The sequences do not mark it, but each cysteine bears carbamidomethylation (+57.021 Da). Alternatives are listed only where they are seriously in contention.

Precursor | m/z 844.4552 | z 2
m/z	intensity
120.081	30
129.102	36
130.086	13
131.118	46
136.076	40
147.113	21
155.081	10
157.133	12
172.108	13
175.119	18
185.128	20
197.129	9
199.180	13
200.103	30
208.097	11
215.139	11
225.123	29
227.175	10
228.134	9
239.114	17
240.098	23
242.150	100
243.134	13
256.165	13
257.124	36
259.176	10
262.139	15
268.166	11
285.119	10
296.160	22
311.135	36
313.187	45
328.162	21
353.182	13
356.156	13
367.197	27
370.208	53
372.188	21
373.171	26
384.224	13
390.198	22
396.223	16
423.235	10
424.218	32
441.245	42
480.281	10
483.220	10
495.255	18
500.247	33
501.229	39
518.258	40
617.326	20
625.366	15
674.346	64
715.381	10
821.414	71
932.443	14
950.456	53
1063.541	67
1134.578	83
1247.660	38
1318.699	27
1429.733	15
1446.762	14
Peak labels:
- imm(F), 120.081
- y1-H2O, 129.102
- y1-NH3, 130.086
- y1, 147.113
- internal AL-CO, 157.133
- internal QA-CO, 172.108
- internal AL, 185.128
- internal QA, 200.103
- internal LE-CO, 215.139
- b2-NH3, 225.123
- internal VQ, 228.134
- b2, 242.150
- internal LE, 243.134
- internal ALA, 256.165
- internal QQ, 257.124
- y2, 262.139
- internal QAL, 313.187
- internal QQA, 328.162
- b3-NH3, 353.182
- b3, 370.208
- y3-H2O, 372.188
- y3-NH3, 373.171
- internal QALA, 384.224
- y3, 390.198
- b4-H2O, 423.235
- b4-NH3, 424.218
- b4, 441.245
- y4-H2O, 500.247
- y4-NH3, 501.229
- y4, 518.258
- y5, 617.326
- b6, 625.366
- y6, 674.346
- y7, 821.414
- y8-H2O, 932.443
- y8, 950.456
- y9, 1063.541
- y10, 1134.578
- y11, 1247.660
- y12, 1318.699
- y13-NH3, 1429.733
- y13, 1446.762
Putative IDs: {"LQQALALEFGVQQDK": "high, 99%"}
Chemical formula: C75H122N20O24
Calculated mass: 1686.8941 Da
Precursor error: +1.0 ppm
Bond coverage: 13 of 14
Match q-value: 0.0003
Neutral mass: 1686.896 Da
Order not fixed by the main ion series: L1-Q2

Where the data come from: Protease used: trypsin. For these measurements the instrument was Q Exactive and fragmentation was done by HCD.